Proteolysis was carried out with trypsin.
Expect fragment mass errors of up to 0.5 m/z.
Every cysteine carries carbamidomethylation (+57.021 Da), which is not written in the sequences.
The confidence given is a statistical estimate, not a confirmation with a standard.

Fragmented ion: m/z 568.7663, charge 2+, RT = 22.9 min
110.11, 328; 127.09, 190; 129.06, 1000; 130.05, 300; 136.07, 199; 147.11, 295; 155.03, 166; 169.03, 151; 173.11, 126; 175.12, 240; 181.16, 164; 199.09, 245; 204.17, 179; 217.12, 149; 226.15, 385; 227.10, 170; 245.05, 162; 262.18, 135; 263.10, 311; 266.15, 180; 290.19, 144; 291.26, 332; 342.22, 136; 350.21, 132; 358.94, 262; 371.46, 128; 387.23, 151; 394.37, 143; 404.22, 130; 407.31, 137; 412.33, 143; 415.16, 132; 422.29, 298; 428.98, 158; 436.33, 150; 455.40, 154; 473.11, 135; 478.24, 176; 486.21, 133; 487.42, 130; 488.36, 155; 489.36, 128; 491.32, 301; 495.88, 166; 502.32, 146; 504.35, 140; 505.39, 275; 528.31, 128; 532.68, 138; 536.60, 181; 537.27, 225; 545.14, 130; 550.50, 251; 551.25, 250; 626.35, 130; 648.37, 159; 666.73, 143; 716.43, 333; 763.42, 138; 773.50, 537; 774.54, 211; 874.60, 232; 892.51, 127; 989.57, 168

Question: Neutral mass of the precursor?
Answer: 1135.518 Da, found by subtracting 1.00728 from the m/z and multiplying the difference by 2.

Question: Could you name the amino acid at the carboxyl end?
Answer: The residue is lysine (K).

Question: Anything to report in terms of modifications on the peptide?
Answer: Yes, it has oxidation on M1.

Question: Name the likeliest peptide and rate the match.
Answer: M[+15.9949]DTGPQSLSGK (prob. 99%)

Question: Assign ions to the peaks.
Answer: 129.06: y1-H2O, 147.11: y1, 204.17: y2, 245.05: b2-H2O, 263.10: b2, 291.26: y3, 358.94: y7++, 387.23: y4-NH3 or y8++, 404.22: y4, 491.32: y5, 716.43: y7, 773.50: y8, 774.54: y8 13C, 874.60: y9, 989.57: y10

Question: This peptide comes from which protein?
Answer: General transcription factor IIF subunit 1 (Gtf2f1, Q3THK3), residues 425 to 435.